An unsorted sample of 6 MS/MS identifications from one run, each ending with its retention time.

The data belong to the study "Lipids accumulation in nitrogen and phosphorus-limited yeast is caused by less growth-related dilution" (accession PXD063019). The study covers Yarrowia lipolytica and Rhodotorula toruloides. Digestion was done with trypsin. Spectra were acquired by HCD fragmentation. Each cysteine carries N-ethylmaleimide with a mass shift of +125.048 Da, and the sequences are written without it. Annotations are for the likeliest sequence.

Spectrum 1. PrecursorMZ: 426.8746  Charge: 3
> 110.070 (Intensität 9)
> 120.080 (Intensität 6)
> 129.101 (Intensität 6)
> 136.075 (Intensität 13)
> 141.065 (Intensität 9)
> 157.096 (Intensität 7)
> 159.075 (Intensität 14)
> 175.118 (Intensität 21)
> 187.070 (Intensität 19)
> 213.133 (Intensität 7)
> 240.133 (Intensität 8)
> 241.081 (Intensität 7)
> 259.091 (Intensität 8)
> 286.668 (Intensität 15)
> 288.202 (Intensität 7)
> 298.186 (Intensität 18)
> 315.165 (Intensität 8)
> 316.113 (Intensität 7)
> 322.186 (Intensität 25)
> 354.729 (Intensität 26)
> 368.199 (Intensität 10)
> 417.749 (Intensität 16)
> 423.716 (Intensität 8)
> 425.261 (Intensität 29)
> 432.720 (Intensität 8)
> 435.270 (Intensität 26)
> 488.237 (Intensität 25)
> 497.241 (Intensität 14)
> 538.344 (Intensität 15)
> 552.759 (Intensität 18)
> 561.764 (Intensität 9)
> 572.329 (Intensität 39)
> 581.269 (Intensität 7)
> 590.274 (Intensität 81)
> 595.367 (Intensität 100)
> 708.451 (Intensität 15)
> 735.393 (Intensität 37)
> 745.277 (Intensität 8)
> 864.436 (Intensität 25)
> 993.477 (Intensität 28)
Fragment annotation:
* 175.118 = y1
* 322.186 = y2
* 435.270 = y3
* 572.329 = y4
* 286.668 = y4(2+)
* 735.393 = y5
* 368.199 = y5(2+)
* 864.436 = y6
* 432.720 = y6(2+)
* 993.477 = y7
* 497.241 = y7(2+)
* 561.764 = y8(2+)
* 590.274 = y9(2+)
* 157.096 = b2
* 423.716 = y6-H2O(2+)
* 488.237 = y7-H2O(2+)
* 581.269 = y9-H2O(2+)
* 129.101 = a2
* 159.075 = int. GE-CO
* 187.070 = int. GE
* 241.081 = int. EE-H2O
* 259.091 = int. EE
* 316.113 = int. GEE
* 110.070 = imm(H)
* 120.080 = imm(F)
* 136.075 = imm(Y)
Proposed peptide: VGEEEYHIFR (confident, 99%)
tR = 45.1 min

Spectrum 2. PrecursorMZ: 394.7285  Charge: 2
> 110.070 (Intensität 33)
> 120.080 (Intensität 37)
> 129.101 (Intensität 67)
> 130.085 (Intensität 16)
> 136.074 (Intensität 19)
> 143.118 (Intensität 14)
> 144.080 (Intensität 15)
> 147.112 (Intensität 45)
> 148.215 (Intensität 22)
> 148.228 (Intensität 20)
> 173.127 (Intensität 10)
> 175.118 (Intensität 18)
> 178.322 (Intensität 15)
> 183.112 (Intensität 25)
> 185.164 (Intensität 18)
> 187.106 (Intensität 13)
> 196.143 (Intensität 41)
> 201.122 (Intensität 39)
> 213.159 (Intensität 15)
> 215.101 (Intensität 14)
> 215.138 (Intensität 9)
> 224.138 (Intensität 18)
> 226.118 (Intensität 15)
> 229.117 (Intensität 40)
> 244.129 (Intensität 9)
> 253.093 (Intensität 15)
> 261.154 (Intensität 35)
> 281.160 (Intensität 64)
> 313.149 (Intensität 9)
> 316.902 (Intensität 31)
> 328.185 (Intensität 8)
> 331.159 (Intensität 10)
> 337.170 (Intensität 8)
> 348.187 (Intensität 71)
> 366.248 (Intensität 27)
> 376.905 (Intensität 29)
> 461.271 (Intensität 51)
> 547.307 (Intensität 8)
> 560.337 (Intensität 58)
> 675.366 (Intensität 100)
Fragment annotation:
* 147.112 = y1
* 261.154 = y2
* 348.187 = y3
* 461.271 = y4
* 560.337 = y5
* 675.366 = y6
* 229.117 = b2
* 328.185 = b3
* 129.101 = y1-H2O
* 130.085 = y1-NH3
* 244.129 = y2-NH3
* 331.159 = y3-NH3
* 201.122 = a2
* 185.164 = int. VL-CO
* 187.106 = int. DV-CO
* 213.159 = int. VL
* 215.101 = int. DV
Proposed peptide: IDVLSNK (confident, 99%)
tR = 37.3 min

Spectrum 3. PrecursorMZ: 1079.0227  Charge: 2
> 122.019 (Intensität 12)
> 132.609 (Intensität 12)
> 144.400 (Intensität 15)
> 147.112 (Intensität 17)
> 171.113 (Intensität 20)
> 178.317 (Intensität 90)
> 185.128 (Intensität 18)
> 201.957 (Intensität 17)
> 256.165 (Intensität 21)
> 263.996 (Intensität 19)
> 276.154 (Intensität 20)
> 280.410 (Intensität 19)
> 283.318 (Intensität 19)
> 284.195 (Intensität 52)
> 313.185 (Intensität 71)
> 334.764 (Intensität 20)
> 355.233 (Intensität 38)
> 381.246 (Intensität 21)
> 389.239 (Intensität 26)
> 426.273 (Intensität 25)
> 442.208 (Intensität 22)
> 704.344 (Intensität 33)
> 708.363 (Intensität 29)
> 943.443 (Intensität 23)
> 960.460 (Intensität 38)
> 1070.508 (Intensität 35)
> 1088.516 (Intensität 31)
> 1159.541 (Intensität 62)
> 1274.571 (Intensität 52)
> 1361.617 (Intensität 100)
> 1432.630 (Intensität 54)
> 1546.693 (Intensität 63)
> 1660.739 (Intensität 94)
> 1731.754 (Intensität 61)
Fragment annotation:
* 147.112 = y1
* 276.154 = y2
* 389.239 = y3
* 704.344 = y6
* 960.460 = y8
* 1088.516 = y9
* 1159.541 = y10
* 1274.571 = y11
* 1361.617 = y12
* 1546.693 = y14
* 1660.739 = y15
* 1731.754 = y16
* 171.113 = b2
* 284.195 = b3
* 355.233 = b4
* 426.273 = b5
* 943.443 = y8-NH3
* 708.363 = b8-NH3
* 1070.508 = precursor-NH3(2+)
* 185.128 = int. AI
* 256.165 = int. AIA
Proposed peptide: VAIAAANNASDAQQQDAELEK (confident, 99%)
tR = 41.8 min

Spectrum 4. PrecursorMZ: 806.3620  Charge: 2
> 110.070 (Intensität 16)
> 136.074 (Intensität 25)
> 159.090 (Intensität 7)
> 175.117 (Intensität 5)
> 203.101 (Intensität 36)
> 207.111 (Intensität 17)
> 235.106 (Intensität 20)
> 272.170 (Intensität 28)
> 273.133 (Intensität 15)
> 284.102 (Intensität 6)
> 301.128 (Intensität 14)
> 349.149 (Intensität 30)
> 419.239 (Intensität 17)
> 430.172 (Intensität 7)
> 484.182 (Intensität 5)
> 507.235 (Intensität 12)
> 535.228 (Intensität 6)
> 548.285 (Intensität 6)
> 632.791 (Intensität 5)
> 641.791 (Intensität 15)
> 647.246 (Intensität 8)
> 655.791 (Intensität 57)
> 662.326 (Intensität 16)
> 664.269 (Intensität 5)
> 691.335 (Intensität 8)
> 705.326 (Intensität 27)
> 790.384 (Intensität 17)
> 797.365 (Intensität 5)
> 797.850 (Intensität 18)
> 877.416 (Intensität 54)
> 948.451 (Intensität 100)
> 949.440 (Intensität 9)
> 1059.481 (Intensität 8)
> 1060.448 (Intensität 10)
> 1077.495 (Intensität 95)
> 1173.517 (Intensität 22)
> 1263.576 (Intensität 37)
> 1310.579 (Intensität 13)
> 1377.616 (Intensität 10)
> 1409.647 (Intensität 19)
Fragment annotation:
* 175.117 = y1
* 272.170 = y2
* 419.239 = y3
* 548.285 = y4
* 662.326 = y5
* 790.384 = y6
* 877.416 = y7
* 948.451 = y8
* 1077.495 = y9
* 1263.576 = y10
* 1377.616 = y11
* 235.106 = b2
* 349.149 = b3
* 535.228 = b4
* 664.269 = b5
* 1059.481 = y9-H2O
* 647.246 = b5-NH3
* 207.111 = a2
* 507.235 = a4
* 797.365 = precursor-H2O(2+)
* 797.850 = precursor-NH3(2+)
* 273.133 = int. NW-CO
* 301.128 = int. NW
* 430.172 = int. NWE
* 136.074 = imm(Y)
* 159.090 = imm(W)
Proposed peptide: YANWEASQNEFPR (confident, 99%)
tR = 50.3 min

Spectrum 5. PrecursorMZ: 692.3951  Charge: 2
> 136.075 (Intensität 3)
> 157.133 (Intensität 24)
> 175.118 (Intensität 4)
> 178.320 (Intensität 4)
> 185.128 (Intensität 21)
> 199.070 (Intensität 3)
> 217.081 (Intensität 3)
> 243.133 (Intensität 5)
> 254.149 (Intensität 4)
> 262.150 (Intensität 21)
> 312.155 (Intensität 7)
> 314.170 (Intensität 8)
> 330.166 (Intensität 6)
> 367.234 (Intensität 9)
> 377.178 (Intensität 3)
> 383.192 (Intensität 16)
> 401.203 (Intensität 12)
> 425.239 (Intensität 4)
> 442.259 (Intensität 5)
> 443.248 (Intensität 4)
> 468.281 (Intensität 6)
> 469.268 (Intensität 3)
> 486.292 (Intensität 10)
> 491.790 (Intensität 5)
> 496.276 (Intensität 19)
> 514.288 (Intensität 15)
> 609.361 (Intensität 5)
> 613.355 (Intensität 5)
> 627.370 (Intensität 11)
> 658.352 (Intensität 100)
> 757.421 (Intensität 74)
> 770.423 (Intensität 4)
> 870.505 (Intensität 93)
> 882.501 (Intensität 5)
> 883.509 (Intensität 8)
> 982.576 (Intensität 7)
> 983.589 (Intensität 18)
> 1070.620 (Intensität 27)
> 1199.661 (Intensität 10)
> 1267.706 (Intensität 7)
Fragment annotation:
* 175.118 = y1
* 262.150 = y2
* 377.178 = y3
* 658.352 = y6
* 757.421 = y7
* 870.505 = y8
* 983.589 = y9
* 1070.620 = y10
* 1199.661 = y11
* 185.128 = b2
* 314.170 = b3
* 401.203 = b4
* 514.288 = b5
* 627.370 = b6
* 383.192 = b4-H2O
* 496.276 = b5-H2O
* 609.361 = b6-H2O
* 157.133 = a2
* 486.292 = a5
* 199.070 = int. ES-H2O
* 217.081 = int. ES
* 243.133 = int. LE
* 312.155 = int. LES-H2O
* 330.166 = int. LES
* 443.248 = int. LESL
Proposed peptide: ALESLIVPAIDSR (confident, 99%)
tR = 75.5 min

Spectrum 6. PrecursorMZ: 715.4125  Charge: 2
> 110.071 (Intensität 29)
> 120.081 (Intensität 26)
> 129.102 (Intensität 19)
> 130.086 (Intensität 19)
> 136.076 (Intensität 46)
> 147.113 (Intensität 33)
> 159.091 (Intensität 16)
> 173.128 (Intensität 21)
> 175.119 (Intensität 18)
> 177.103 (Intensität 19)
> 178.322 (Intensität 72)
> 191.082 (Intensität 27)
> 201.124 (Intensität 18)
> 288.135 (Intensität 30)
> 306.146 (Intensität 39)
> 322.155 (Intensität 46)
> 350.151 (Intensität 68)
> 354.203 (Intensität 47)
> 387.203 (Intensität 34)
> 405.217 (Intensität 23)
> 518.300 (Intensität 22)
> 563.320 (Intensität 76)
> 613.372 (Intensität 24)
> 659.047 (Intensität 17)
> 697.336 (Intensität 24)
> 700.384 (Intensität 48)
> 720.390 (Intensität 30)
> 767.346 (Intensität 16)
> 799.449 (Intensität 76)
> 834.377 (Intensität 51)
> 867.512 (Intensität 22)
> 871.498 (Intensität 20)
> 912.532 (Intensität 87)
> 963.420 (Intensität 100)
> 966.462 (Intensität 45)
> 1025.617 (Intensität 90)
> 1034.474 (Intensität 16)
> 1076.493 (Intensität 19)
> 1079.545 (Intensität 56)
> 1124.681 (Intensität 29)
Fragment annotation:
* 147.113 = y1
* 563.320 = y5
* 700.384 = y6
* 799.449 = y7
* 912.532 = y8
* 1025.617 = y9
* 1124.681 = y10
* 613.372 = y11(2+)
* 306.146 = b3
* 405.217 = b4
* 518.300 = b5
* 867.512 = b8
* 129.102 = y1-H2O
* 130.086 = y1-NH3
* 288.135 = b3-H2O
* 387.203 = b4-H2O
* 177.103 = a2
* 173.128 = int. TV-CO
* 201.124 = int. TV
* 110.071 = imm(H)
* 120.081 = imm(F)
* 136.076 = imm(Y)
Proposed peptide: GFTVLLVHPGYVK (confident, 99%)
tR = 66.9 min